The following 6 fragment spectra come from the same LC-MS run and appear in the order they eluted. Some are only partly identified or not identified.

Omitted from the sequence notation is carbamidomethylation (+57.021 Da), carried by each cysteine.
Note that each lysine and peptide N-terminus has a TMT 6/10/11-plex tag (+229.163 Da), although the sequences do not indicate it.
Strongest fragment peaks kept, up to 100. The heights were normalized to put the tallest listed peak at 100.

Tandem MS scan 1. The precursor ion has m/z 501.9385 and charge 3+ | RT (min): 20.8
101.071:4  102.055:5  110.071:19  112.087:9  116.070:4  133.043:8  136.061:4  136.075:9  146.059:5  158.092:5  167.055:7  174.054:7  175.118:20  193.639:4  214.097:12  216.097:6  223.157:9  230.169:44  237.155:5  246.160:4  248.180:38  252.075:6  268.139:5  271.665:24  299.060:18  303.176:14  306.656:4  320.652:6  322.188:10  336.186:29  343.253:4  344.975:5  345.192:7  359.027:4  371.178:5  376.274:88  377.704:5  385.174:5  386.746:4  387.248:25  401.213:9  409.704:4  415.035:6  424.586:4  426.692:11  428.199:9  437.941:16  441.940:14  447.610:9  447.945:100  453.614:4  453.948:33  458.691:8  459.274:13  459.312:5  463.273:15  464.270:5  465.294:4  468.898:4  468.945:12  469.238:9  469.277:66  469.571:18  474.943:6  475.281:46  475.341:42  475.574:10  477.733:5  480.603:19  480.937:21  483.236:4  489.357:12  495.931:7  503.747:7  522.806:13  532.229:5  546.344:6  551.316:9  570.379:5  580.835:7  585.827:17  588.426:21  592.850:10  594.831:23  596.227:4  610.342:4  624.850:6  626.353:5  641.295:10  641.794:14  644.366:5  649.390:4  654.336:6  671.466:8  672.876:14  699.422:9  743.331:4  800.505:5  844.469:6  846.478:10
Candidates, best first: {"RSS[+79.9663]EM[+15.9949]LVK": 0.85, "RS[+79.9663]SEM[+15.9949]LVK": 0.10}
Formula: C55[13C]8H113N14[15N]2O21PS
Annotated peaks for the leading candidate: 376.27 = y1 | 469.28 = precursor-H3PO4^3 | 230.17 = intact tag | 475.34 = y2 | 336.19 = b4-H3PO4^2 | 271.67 = b3-H3PO4^2 | 588.43 = y3 | 480.94 = precursor-CH4SO^3 13C | 480.60 = precursor-CH4SO^3 | 112.09 = immonium R-NH3 | 458.69 = b5^2 | 671.47 = y4-CH4SO | 495.93 = precursor-H2O^3 | 320.65 = b3^2 | 385.17 = b4^2 | 102.06 = immonium E | 800.51 = y5-CH4SO | 237.16 = b2^2 | 409.70 = b5-H3PO4^2 | 193.64 = b1^2

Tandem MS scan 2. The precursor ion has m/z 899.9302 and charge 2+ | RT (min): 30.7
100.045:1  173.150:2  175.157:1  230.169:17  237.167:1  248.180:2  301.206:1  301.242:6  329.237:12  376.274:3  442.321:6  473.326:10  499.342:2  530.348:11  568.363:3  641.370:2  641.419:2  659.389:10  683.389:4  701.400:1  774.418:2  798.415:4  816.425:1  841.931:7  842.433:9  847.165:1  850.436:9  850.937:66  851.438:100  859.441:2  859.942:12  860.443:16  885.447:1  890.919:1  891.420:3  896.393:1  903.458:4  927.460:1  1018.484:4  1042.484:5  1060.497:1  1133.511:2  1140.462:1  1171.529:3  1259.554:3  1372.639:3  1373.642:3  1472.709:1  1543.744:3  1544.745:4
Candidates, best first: {"VLGS[+79.9663]DDEDEGPK": 0.99}
Formula: C67[13C]8H122N15[15N]2O31P | Organism: Danio rerio
Annotated peaks: 851.44 = precursor-H3PO4^2 13C | 850.94 = precursor-H3PO4^2 | 230.17 = intact tag | 329.24 = b1 | 530.35 = y3 | 473.33 = y2 | 659.39 = y4 | 442.32 = b2 | 301.24 = a1 | 1042.48 = b8-H3PO4 | 1018.48 = y7 | 798.42 = b6-H3PO4 | 683.39 = b5-H3PO4 | 903.46 = y6 | 376.27 = y1 | 1373.64 = y11-H3PO4 13C | 568.36 = b4-H3PO4 | 1372.64 = y11-H3PO4 | 1259.55 = y10-H3PO4 | 891.42 = precursor-NH3^2 | 1171.53 = b9-H3PO4 | 499.34 = b3 | 774.42 = y5 | 1133.51 = y8 | 1140.46 = b8 | 890.92 = precursor-H2O^2 | 927.46 = b7-H3PO4 | 896.39 = b6 | 885.45 = y6-H2O

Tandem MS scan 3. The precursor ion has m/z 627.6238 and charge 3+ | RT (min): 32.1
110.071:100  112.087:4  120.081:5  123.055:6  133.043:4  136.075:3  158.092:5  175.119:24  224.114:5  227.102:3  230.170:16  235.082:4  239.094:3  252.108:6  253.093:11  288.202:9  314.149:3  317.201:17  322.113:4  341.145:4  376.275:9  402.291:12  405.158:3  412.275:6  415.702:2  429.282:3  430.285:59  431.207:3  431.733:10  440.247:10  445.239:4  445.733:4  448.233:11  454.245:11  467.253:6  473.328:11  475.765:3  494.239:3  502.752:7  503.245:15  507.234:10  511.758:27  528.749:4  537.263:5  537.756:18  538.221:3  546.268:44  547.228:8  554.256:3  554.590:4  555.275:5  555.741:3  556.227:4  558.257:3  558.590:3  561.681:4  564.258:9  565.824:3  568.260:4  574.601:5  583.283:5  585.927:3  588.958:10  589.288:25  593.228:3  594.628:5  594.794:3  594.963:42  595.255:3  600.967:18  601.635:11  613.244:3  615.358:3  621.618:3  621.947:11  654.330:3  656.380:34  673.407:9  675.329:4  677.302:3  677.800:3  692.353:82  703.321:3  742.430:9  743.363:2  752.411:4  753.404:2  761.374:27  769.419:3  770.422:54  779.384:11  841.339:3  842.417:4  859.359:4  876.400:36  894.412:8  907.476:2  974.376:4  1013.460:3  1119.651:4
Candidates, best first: {"SIPENHDS[+79.9663]PFCLR": 0.99}
Formula: C75[13C]4H123N21[15N]O27PS | Organism: Danio rerio
Annotated peaks: 110.07 = immonium H | 692.35 = y5 | 430.29 = b2 | 770.42 = b5 | 546.27 = b8-H3PO4^2 | 594.96 = precursor-H3PO4^3 | 876.40 = y7-H3PO4 | 656.38 = b4 | 761.37 = y6-H3PO4 | 511.76 = b7^2 | 175.12 = y1 | 317.20 = b1 | 230.17 = intact tag | 503.25 = b7-NH3^2 | 402.29 = a2 | 253.09 = int HD | 448.23 = y3 | 454.25 = b6^2 | 621.95 = precursor-NH3^3 | 507.23 = y8-H3PO4^2 | 742.43 = a5 | 288.20 = y2 | 564.26 = y9-H3PO4^2 | 502.75 = b7-H2O^2 | 252.11 = int NH | 412.28 = b2-H2O | 224.11 = int NH-CO | 158.09 = y1-NH3 | 120.08 = immonium F | 974.38 = y7 | 675.33 = y5-NH3 | 556.23 = y8^2 | 341.15 = int PEN | 112.09 = immonium R-NH3 | 752.41 = b5-H2O | 859.36 = y6 | 133.04 = immonium C(cam) | 445.24 = b6-H2O^2 | 445.73 = b6-NH3^2 | 595.26 = b8^2 | 613.24 = y9^2 | 621.62 = precursor-H2O^3 | 841.34 = y6-H2O | 1013.46 = y8-H3PO4 | 677.80 = y11-H3PO4^2 13C | 227.10 = int PE | 677.30 = y11-H3PO4^2 | 431.21 = y3-NH3 | 405.16 = int PFC | 593.23 = int PENHD | 594.79 = b9-H3PO4^2 | 907.48 = b6

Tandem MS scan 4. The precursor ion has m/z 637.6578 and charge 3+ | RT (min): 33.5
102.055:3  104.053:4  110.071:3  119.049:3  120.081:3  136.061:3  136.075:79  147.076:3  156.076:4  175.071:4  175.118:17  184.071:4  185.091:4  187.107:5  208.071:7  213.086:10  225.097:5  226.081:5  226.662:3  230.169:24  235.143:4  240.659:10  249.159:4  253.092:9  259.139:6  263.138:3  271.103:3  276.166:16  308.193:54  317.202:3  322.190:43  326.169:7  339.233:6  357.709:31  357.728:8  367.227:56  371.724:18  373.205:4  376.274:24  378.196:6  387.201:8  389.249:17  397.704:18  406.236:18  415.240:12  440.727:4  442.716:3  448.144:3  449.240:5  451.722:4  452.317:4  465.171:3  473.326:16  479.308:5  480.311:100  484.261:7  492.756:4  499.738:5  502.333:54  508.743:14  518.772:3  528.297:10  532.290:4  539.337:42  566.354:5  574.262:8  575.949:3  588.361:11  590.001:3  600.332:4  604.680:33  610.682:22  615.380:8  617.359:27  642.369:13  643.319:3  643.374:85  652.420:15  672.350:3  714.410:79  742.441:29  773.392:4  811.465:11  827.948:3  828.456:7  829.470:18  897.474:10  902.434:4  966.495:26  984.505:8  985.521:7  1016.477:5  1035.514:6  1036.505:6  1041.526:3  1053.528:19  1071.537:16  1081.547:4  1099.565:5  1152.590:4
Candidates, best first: {"HLYVSSS[+79.9663]NPDLITR": 0.95}
Formula: C78[13C]4H133N21[15N]O28P | Organism: Danio rerio
Annotated peaks: 480.31 = b2 | 643.37 = b3 | 136.08 = immonium Y | 714.41 = y6 | 367.23 = b1 | 502.33 = y4 | 322.19 = b3^2 | 357.71 = y6^2 | 742.44 = b4 | 617.36 = y5 | 230.17 = intact tag | 829.47 = b5 | 371.72 = b4^2 | 406.24 = b5-H2O^2 | 175.12 = y1 | 389.25 = y3 | 1071.54 = y10-H3PO4 | 276.17 = y2 | 415.24 = b5^2 | 811.47 = b5-H2O | 897.47 = y8-H3PO4 | 240.66 = b2^2 | 213.09 = int PD | 984.51 = y9-H3PO4 | 615.38 = a3 | 828.46 = y7 | 985.52 = b7-H3PO4 | 326.17 = int PDL | 339.23 = a1 | 259.14 = y2-NH3 | 187.11 = int VS | 1099.57 = b8-H3PO4 | 449.24 = y8-H3PO4^2 | 452.32 = a2 | 235.14 = int YV-CO | 600.33 = y5-NH3 | 175.07 = int SS | 492.76 = y9-H3PO4^2 | 185.09 = int PD-CO | 263.14 = int YV | 110.07 = immonium H | 147.08 = int SS-CO

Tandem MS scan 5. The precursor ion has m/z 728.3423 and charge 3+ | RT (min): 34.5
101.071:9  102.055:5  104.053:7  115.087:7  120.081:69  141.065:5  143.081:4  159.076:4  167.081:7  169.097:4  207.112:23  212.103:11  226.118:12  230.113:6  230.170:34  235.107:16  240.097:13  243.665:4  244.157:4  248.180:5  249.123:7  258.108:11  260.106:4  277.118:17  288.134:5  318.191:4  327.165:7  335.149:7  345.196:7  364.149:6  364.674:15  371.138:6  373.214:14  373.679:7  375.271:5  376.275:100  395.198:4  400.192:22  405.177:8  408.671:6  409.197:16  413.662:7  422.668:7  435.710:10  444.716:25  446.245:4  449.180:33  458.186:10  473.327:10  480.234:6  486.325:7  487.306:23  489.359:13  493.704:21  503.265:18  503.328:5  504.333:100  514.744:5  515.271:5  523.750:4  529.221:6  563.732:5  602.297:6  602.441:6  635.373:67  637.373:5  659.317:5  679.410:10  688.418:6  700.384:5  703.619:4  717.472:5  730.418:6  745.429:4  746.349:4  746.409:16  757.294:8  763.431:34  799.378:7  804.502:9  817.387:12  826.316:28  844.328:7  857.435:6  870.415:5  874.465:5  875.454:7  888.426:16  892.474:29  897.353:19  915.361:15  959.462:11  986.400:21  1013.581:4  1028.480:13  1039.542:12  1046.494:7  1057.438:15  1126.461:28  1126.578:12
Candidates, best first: {"DTS[+79.9663]SGSAAASFEQMQK": 0.65, "DTSS[+79.9663]GSAAASFEQMQK": 0.30}
Annotated peaks for the leading candidate: 376.28 = y1 | 504.33 = y2 | 120.08 = immonium F | 635.37 = y3 | 230.17 = intact tag | 763.43 = y4 | 892.47 = y5 | 826.32 = b6-H2O | 1126.46 = b10-H2O | 207.11 = int SF-CO | 487.31 = y2-NH3 | 986.40 = b8 | 897.35 = b7-H2O | 277.12 = int FE | 888.43 = b8-H3PO4 | 746.41 = y4-NH3 | 235.11 = int SF | 1057.44 = b9 | 915.36 = b7 | 240.10 = int EQ-H2O | 817.39 = b7-H3PO4 | 1126.58 = y7 | 1039.54 = y6 | 212.10 = int SAA-H2O | 959.46 = b9-H3PO4 | 258.11 = int EQ | 101.07 = immonium Q | 757.29 = b5 | 405.18 = int FEQ | 345.20 = b1 | 844.33 = b6 | 249.12 = int FE-CO | 875.45 = y5-NH3 | 115.09 = int AA-CO | 104.05 = immonium M | 486.33 = y2-H2O | 1046.49 = b10-H3PO4 | 364.15 = int SFE | 602.30 = b4-H3PO4 | 230.11 = int SAA | 102.06 = immonium E | 874.47 = y5-H2O | 141.07 = int SA-H2O | 659.32 = b5-H3PO4 | 260.11 = int QM | 746.35 = b6-H3PO4 | 446.25 = b2 | 318.19 = y3^2 | 159.08 = int SA | 143.08 = int AA | 244.16 = y2-NH3^2

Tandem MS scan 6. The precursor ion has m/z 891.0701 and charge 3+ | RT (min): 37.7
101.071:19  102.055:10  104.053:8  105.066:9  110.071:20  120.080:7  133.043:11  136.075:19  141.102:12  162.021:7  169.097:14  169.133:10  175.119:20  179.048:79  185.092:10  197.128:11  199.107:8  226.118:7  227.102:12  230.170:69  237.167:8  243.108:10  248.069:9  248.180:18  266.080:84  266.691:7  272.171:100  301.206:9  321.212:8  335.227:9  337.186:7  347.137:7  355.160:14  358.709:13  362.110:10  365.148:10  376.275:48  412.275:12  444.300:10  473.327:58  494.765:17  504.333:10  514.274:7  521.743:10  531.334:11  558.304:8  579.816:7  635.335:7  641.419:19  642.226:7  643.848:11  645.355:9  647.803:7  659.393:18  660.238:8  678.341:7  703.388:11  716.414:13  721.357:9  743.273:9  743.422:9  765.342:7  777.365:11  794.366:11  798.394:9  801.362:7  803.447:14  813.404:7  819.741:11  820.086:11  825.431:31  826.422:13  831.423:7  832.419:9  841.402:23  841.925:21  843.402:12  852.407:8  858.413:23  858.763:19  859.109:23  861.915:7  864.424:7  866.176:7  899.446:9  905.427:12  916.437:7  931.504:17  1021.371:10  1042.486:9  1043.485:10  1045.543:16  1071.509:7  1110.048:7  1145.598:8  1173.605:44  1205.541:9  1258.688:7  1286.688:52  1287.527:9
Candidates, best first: {"TLSQGSQGGQLPPS[+79.9663]PSNTMEVSC": 0.80, "TLSQGSQGGQLPPSPS[+79.9663]NTMEVSC": 0.15}
Organism: Danio rerio
Annotated peaks for the leading candidate: 266.08 = y2 | 179.05 = y1 | 230.17 = intact tag | 1286.69 = b11 | 1173.61 = b10 | 858.41 = precursor-H3PO4^3 | 101.07 = immonium Q | 659.39 = b4 | 931.50 = b7 | 1045.54 = b9 | 803.45 = b6 | 716.41 = b5 | 531.33 = b3 | 133.04 = immonium C(cam) | 444.30 = b2 | 102.06 = immonium E | 365.15 = y3 | 362.11 = int PPS[+79.9663] | 243.11 = int QGG | 248.07 = y2-H2O | 1287.53 = y12-H3PO4 | 660.24 = int PPS[+79.9663]PSN | 104.05 = immonium M | 1258.69 = a11 | 347.14 = y3-H2O

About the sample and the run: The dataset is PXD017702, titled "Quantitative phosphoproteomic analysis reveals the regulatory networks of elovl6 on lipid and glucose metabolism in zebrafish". This sample is of Danio rerio origin. The peptides come from proteins digested with trypsin. Instrument used: Q Exactive Plus. Fragmentation used: HCD.